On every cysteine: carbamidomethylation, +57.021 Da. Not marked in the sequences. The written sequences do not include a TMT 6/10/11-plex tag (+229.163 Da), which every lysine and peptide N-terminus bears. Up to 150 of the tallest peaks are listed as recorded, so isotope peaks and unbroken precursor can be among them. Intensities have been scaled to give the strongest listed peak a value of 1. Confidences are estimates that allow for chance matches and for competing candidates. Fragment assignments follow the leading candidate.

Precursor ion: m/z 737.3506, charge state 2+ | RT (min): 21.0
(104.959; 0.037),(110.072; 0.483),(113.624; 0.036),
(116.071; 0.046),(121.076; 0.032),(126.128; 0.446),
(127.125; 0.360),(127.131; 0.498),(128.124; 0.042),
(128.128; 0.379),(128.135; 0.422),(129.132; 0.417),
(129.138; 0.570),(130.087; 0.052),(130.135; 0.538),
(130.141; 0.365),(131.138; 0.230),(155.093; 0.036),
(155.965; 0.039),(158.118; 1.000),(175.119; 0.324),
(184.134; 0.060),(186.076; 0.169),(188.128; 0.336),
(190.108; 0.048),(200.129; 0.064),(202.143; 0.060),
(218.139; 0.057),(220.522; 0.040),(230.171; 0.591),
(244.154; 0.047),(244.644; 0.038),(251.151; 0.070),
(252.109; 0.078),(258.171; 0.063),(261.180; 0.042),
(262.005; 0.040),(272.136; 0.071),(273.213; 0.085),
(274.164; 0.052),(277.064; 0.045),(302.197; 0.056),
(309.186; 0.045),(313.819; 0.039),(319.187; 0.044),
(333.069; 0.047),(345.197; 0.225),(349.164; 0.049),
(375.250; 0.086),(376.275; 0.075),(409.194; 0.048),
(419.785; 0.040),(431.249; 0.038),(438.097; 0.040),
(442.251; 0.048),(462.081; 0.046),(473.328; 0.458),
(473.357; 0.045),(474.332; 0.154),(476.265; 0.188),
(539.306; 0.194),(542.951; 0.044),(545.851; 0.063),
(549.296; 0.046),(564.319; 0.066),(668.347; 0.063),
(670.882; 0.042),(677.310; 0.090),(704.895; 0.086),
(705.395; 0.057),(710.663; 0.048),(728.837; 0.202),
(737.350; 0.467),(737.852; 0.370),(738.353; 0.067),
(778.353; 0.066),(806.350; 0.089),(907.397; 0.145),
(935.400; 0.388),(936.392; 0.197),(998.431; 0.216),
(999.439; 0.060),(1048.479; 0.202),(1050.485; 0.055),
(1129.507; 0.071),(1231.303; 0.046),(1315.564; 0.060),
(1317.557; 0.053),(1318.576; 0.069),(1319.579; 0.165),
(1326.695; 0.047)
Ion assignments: 230.171: intact tag; 129.138: tag reporter; 130.135: tag reporter; 127.131: tag reporter; 110.072: immonium H; 737.350: prec^2+; 126.128: tag reporter; 128.135: tag reporter; 129.132: tag reporter; 935.400: b5; 128.128: tag reporter; 737.852: prec^2+ M+1; 130.141: tag reporter; 127.125: tag reporter; 175.119: y1; 131.138: tag reporter; 345.197: b1; 998.431: y7-NH3; 1048.479: b6; 728.837: prec-NH3^2+; 539.306: y4; 907.397: a5; 677.310: b3; 806.350: b4; 1129.507: y8; 272.136: y2-NH3; 738.353: prec^2+ M+2; 778.353: a4; 668.347: y5; 999.439: y7-NH3 M+1; 409.194: y3-NH3; 128.124: tag reporter; 431.249: a2
First choice: DNW[+31.9898]EELHNR
ID confidence: 0.90
Competing matches: none close
Modifications: dioxidation on W3; Theoretical neutral mass: 1472.6847 Da; Mass error: +1.3 ppm; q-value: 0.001; Organism: Mus musculus; Precursor neutral mass: 1472.687 Da

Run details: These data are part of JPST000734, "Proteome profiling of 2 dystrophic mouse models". Sample source (organism): Mus musculus. The sample: strain: C57BL/6 background; material: tibialis anterior muscle; health: mixed: healthy and Duchenne muscular dystrophy models; time: 80 weeks of age; multiplexed genotypes: wild type, mdx, mdx52 (3 mice each); fraction: IEF fraction 53. Digestion enzyme: trypsin. Instrument: Q Exactive, HCD.